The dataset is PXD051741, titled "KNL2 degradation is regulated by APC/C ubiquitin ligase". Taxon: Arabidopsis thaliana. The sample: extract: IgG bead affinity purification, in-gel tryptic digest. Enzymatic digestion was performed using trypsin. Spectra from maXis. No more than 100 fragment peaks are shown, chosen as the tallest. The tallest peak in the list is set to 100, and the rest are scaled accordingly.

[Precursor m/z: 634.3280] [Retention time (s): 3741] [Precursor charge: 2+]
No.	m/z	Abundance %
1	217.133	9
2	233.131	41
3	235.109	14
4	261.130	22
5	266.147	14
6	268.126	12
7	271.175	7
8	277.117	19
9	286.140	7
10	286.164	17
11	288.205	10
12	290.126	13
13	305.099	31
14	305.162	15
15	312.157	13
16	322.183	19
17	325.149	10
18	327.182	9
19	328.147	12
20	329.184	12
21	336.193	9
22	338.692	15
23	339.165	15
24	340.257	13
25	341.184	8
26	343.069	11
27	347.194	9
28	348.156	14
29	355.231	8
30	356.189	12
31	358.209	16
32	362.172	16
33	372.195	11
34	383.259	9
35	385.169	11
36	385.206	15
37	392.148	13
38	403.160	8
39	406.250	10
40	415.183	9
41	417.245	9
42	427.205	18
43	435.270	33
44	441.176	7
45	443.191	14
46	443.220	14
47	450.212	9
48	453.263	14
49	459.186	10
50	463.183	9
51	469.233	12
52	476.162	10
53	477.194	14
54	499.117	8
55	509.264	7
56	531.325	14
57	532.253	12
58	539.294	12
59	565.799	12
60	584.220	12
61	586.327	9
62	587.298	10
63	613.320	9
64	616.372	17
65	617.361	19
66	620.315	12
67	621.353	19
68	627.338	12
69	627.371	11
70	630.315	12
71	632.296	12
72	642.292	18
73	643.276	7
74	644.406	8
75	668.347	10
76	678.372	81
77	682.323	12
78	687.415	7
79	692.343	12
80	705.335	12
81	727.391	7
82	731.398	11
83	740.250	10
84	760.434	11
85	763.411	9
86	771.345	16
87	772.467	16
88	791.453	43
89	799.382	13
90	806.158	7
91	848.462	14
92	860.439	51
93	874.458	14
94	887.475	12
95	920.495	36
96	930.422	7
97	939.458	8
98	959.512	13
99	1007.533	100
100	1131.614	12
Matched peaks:
  322.183 y2+
  435.270 y3+
  621.353 y4+
  678.372 y5+
  791.453 y6+
  920.495 y7+
  1007.533 y8+
  261.130 b2+
  348.156 b3+
  477.194 b4+
  305.162 y2-NH3+
  459.186 b4-H2O+
  233.131 a2+
Proposed peptide: M(+15.99)LSELGWLFR (confidence 99%)
Calculated mass: 1266.6431 Da | Error: -1.3 ppm | Share of listed intensity explained: 30% | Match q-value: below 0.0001 | Neutral mass: 1266.641 Da